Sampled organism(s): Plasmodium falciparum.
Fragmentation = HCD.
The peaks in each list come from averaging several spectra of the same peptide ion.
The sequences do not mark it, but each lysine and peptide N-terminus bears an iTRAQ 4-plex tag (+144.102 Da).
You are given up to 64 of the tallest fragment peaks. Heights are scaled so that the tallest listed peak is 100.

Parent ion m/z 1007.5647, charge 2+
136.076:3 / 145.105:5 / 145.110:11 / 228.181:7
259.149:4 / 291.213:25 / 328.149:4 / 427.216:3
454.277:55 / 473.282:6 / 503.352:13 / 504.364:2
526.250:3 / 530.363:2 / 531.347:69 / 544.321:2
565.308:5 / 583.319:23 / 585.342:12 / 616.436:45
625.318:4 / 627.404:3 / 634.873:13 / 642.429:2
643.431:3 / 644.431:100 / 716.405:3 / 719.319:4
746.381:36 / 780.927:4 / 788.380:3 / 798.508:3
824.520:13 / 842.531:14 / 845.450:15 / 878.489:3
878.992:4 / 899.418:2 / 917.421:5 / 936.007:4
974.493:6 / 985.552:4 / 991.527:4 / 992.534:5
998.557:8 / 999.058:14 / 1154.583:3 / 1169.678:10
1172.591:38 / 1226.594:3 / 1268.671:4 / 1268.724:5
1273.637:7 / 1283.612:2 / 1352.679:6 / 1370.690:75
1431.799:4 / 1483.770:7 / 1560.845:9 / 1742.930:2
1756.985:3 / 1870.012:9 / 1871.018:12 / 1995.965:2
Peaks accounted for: 291.21 = y1+ | 454.28 = y2+ | 583.32 = y3+ | 746.38 = y4+ | 845.45 = y5+ | 974.49 = y6+ | 1172.59 = y8+ | 1273.64 = y9+ | 1370.69 = y10+ | 1483.77 = y11+ | 878.49 = y12++ | 259.15 = b1+ | 531.35 = b2+ | 644.43 = b3+ | 842.53 = b5+ | 1169.68 = b8+ | 585.34 = b8++ | 634.87 = b9++ | 1431.80 = b10+ | 716.41 = b10++ | 1560.85 = b11+ | 780.93 = b11++ | 565.31 = y3-H2O+ | 1154.58 = y8-H2O+ | 1352.68 = y10-H2O+ | 627.40 = b3-NH3+ | 824.52 = b5-H2O+ | 503.35 = a2+ | 616.44 = a3+ | 998.56 = p-H2O++ | 328.15 = internal PTE | 427.22 = internal PTEV | 526.25 = internal PTPTE | 625.32 = internal PTPTEV | 719.32 = internal PTEVYE | 136.08 = immonium Y | 145.11 = intact tag | 504.36 = a2+ iso1 | 878.99 = y12++ iso1 | 999.06 = p-H2O++ iso1
Peptide: NKLPTPTEVYEYK
Confidence in the match: confident, 99%
Competing matches: -
Modified residues: only the fixed ones | Formula: C85[13C]9H148N19[15N]3O26 | Calculated monoisotopic mass: 2013.1148 Da | Share of listed intensity explained: 87% | Order taken from the database: P6-T7